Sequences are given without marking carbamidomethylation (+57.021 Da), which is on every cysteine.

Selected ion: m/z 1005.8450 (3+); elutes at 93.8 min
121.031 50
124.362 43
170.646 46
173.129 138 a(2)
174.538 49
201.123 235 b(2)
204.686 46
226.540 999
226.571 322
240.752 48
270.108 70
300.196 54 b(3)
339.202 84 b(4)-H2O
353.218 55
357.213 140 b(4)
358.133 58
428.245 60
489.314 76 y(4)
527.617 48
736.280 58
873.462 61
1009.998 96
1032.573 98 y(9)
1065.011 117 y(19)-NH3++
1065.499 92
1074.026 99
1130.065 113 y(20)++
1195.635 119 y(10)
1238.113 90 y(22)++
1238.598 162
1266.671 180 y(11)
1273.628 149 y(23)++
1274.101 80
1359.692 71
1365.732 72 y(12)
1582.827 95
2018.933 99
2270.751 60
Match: SLVGIASEIQGTDYSEVAYESVLDKVSR, probability 0.90
Mods: none
Precursor mass error: +1.6 ppm
Explained intensity: 37%
Bonds covered: 11 of 27
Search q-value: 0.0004
Measured neutral mass: 3014.513 Da

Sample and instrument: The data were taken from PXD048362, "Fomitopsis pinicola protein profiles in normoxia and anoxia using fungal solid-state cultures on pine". Sample: Fomitopsis pinicola. Proteins were subjected to digestion with trypsin. Instrument for these spectra: Orbitrap Exploris 480.